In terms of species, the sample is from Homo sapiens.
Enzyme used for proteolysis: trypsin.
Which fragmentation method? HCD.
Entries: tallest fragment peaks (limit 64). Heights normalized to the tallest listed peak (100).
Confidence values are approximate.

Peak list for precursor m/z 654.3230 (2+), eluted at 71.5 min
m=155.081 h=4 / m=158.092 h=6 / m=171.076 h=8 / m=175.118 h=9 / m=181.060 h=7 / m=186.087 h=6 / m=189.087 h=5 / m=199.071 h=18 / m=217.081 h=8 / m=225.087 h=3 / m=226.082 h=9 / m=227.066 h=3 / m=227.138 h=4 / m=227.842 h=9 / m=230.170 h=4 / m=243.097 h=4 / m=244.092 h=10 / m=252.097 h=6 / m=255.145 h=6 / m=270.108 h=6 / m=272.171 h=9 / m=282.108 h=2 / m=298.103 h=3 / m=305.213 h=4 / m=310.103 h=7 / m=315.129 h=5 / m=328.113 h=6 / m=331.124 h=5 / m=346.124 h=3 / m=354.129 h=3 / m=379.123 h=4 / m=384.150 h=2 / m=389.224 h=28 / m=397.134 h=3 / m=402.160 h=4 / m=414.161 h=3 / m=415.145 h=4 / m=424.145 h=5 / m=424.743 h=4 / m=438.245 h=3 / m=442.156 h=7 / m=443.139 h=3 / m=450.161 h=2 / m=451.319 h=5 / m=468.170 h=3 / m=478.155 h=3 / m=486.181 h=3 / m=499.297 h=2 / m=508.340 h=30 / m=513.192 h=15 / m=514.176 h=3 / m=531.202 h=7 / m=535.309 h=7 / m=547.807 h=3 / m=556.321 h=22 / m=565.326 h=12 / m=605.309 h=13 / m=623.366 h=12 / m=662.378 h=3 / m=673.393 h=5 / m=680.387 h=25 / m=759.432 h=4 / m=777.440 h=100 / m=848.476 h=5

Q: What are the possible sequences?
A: ESENAPGDGK[TMTpro]
Certainty: almost certain

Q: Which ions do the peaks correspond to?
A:
* 777.440 = y5
* 508.340 = y2
* 389.224 = y5^2
* 680.387 = y4
* 199.071 = b2-H2O
* 513.192 = b5-H2O
* 623.366 = y3
* 244.092 = internal EN
* 226.082 = internal EN-H2O
* 217.081 = b2
* 442.156 = b4-H2O
* 531.202 = b5
* 270.108 = internal PGD
* 328.113 = b3-H2O
* 158.092 = internal NA-CO
* 186.087 = internal NA
* 451.319 = y1
* 848.476 = y6
* 331.124 = internal SEN
* 189.087 = a2
* 315.129 = internal ENA
* 759.432 = y5-H2O
* 424.743 = y6^2
* 305.213 = intact tag
* 155.081 = internal PG
* 402.160 = internal SENA
* 443.139 = b4-NH3
* 662.378 = y4-H2O
* 346.124 = b3
* 514.176 = b5-NH3

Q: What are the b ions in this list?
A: b2, b3 and b5.

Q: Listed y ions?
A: y1, y2, y3, y4, y5 and y6.

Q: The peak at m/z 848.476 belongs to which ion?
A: Ion y6 is the peak at m/z 848.476: the last 6 residues (APGDGK), charge 1+.